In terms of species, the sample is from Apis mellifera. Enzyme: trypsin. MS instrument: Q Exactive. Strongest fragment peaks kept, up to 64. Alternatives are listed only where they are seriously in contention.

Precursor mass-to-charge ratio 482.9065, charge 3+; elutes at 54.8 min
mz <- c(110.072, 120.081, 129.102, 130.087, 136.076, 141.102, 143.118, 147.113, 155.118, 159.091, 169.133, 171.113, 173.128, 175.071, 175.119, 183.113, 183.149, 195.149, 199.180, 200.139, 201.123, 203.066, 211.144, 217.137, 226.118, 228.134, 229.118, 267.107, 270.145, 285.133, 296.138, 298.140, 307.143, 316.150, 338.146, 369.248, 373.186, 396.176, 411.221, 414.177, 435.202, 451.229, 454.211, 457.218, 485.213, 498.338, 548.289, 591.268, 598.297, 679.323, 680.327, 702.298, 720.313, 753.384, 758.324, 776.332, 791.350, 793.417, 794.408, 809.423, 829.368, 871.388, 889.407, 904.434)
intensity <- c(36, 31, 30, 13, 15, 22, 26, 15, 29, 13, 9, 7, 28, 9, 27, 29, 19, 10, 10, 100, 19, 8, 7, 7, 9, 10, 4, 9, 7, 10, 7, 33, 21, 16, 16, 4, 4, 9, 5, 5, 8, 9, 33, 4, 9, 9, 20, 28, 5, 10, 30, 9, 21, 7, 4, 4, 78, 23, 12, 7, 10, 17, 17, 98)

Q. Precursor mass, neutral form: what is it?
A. The neutral mass is 1445.698 Da, from (m/z − 1.00728) × 3.

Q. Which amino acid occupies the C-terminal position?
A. Residue: lysine (K).

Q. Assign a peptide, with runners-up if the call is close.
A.
- NIDSILAEHFC(+57.02)K - 99%

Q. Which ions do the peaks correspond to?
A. 147.11 [y1], 307.14 [y2], 454.21 [y3], 591.27 [y4], 296.14 [y4++], 720.31 [y5], 791.35 [y6], 396.18 [y6++], 904.43 [y7], 228.13 [b2], 129.10 [y1-H2O], 130.09 [y1-NH3], 702.30 [y5-H2O], 200.14 [a2], 173.13 [internal-SI-CO], 175.07 [internal-DS-CO], 183.11 [internal-SI-H2O], 201.12 [internal-SI], 203.07 [internal-DS], 229.12 [internal-ID], 267.11 [internal-EH], 285.13 [internal-HF], 298.14 [internal-IDS-H2O], 316.15 [internal-IDS], 338.15 [internal-AEH], 414.18 [internal-EHF], 451.23 [internal-LAEH], 485.21 [internal-AEHF], 110.07 [immonium H], 120.08 [immonium F]

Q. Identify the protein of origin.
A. Heat shock 70 kDa protein 4 isoform X1 (LOC408706, A0A7M7R918), residues 238 to 249; the same sequence is also encoded elsewhere (other genes: 1).

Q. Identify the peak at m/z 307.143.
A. The peak at m/z 307.143 is assigned to y2, which represents the last 2 residues (CK), charge 1+.